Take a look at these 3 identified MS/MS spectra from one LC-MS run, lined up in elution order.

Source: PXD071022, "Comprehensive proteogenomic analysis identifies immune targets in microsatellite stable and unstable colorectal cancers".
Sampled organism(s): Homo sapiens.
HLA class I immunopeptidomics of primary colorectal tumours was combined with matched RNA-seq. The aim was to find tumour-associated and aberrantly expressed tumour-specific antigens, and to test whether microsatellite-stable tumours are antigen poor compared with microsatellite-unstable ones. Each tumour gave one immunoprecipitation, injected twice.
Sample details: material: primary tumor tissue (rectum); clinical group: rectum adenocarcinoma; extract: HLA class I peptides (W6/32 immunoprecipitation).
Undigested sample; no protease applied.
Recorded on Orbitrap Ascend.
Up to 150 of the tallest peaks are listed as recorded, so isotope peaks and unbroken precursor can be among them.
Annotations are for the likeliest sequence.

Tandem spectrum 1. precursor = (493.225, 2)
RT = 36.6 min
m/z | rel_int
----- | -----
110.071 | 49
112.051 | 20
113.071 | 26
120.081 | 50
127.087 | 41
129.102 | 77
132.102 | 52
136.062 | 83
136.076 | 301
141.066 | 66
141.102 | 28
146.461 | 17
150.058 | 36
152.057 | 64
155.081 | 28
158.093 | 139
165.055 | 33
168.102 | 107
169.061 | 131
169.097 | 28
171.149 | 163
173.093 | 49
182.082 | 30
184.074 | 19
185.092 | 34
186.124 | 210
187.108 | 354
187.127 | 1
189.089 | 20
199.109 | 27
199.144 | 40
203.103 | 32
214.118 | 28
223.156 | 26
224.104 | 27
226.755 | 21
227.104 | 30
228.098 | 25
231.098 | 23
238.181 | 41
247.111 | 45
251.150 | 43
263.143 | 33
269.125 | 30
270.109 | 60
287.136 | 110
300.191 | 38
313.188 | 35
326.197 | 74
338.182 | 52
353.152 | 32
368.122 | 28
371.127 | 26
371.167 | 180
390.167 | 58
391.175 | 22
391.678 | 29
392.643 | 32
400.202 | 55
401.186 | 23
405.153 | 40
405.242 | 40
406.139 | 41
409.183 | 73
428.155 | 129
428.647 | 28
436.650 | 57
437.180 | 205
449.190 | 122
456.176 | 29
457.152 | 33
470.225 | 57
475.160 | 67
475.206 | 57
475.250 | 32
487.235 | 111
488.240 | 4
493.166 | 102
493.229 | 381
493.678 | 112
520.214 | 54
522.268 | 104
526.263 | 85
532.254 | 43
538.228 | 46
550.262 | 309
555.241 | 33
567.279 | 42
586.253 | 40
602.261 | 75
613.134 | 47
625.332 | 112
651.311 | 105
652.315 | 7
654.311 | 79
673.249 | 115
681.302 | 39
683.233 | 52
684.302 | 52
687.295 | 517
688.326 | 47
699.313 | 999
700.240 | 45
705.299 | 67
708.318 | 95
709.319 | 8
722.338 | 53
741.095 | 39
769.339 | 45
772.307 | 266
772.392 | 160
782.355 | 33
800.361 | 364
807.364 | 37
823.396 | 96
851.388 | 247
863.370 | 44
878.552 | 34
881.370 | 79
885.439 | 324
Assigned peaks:
| m/z | ion |
|---|---|
| 150.058 | y1 |
| 263.143 | y2 |
| 400.202 | y3 |
| 487.235 | y4 |
| 602.261 | y5 |
| 699.313 | y6 |
| 800.361 | y7 |
| 287.136 | b3 |
| 586.253 | b6 |
| 681.302 | y6-18 |
| 782.355 | y7-18 |
| 391.678 | y7-18^2 |
| 169.061 | b2-17 |
| 269.125 | b3-18 |
| 270.109 | b3-17 |
| 705.299 | b7-18 |
| 353.152 | b7-18^2 |
| 158.093 | a2 |
| 338.182 | SHI internal |
| 437.180 | PDSH internal |
| 550.262 | PDSHI internal |
| 110.071 | immonium H |
| 488.240 | y4 M+1 |
Candidate peptides:
* NATPDSHIM, probability 0.99
Backbone bonds with an ion: 7 of 8

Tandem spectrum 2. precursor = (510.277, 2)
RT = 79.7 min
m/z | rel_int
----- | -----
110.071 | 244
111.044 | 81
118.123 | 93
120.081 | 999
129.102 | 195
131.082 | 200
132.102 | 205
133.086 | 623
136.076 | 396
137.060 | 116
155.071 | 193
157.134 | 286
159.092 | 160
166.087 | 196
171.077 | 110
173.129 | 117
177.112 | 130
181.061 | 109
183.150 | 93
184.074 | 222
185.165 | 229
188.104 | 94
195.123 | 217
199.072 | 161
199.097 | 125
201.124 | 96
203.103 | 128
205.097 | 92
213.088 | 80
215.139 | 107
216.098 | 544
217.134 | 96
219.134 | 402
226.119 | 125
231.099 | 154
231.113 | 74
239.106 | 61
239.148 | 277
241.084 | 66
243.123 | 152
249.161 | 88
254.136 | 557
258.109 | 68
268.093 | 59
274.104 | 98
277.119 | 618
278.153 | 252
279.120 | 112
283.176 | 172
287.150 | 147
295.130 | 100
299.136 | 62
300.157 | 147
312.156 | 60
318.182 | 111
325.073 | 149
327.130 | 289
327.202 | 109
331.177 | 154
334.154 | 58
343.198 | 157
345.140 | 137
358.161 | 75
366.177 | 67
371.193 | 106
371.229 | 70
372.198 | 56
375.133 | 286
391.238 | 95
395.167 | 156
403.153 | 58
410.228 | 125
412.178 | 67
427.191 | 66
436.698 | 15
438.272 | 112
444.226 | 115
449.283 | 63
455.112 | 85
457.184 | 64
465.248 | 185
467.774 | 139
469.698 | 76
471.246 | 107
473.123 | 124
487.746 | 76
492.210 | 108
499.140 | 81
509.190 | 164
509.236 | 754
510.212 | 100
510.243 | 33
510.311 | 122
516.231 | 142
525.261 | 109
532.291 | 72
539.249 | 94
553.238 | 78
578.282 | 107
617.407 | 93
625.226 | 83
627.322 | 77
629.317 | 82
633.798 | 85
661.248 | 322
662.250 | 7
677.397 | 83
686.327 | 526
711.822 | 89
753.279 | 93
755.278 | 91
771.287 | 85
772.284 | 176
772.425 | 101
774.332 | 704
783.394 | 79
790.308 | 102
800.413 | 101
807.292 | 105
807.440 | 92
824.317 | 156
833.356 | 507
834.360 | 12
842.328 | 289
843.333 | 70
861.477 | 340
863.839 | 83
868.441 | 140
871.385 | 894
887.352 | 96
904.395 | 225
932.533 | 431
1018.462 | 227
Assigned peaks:
| m/z | ion |
|---|---|
| 278.153 | y2 |
| 391.238 | y3 |
| 617.407 | y5 |
| 861.477 | y7 |
| 274.104 | b3 |
| 516.231 | b5 |
| 629.317 | b6 |
| 131.082 | a2 |
Candidate peptides:
* SADEIIIKM, probability 0.90
Backbone bonds with an ion: 6 of 8

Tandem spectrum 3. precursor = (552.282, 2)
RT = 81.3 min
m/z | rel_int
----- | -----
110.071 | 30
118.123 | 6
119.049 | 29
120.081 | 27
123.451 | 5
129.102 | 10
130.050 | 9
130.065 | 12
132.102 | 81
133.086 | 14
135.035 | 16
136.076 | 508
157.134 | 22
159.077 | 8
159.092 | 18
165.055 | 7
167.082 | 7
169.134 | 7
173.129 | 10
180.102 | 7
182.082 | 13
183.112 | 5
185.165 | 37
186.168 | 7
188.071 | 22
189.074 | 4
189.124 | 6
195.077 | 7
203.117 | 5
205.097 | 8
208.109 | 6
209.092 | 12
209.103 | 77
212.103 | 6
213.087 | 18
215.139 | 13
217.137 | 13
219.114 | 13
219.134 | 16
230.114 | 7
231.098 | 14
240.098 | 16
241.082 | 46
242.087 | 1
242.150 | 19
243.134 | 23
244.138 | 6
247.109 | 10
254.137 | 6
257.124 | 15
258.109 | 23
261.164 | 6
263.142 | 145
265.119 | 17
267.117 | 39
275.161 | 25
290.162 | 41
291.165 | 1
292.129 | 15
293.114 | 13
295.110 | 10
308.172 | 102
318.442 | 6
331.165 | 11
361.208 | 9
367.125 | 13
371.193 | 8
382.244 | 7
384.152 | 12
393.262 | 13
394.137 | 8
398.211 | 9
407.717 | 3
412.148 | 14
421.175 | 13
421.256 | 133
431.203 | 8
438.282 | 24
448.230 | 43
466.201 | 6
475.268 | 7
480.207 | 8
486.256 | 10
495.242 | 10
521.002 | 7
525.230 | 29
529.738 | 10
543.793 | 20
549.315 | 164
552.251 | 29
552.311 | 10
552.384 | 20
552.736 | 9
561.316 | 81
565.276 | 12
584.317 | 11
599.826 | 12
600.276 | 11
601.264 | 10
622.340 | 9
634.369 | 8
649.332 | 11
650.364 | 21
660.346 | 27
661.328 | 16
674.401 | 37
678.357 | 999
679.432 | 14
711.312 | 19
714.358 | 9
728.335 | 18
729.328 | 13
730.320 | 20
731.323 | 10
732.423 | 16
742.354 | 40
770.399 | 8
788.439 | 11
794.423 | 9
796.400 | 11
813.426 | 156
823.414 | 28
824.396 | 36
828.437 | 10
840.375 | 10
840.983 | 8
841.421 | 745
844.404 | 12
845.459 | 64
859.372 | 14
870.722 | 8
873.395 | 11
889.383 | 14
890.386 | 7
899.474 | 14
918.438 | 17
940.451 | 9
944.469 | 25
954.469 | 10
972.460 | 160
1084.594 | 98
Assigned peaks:
| m/z | ion |
|---|---|
| 132.102 | y1 |
| 263.142 | y2 |
| 209.103 | b2 |
| 308.172 | b3 |
| 421.256 | b4 |
| 549.315 | b5 |
| 275.161 | b5^2 |
| 678.357 | b6 |
| 841.421 | b7 |
| 972.460 | b8 |
| 290.162 | b3-18 |
| 660.346 | b6-18 |
| 661.328 | b6-17 |
| 331.165 | b6-17^2 |
| 823.414 | b7-18 |
| 824.396 | b7-17 |
| 393.262 | a4 |
| 650.364 | a6 |
| 813.426 | a7 |
| 944.469 | a8 |
| 230.114 | QE-28 internal |
| 240.098 | QE-18 internal |
| 242.150 | IQ internal |
| 258.109 | QE internal |
| 265.119 | EY-28 internal |
| 267.117 | YM-28 internal |
| 293.114 | EY internal |
| 295.110 | YM internal |
| 371.193 | IQE internal |
| 421.175 | QEY internal |
| 110.071 | immonium H |
| 136.076 | immonium Y |
| 291.165 | b3-18 M+1 |
Candidate peptides:
* HAVIQEYML, probability 0.99
Backbone bonds with an ion: 7 of 8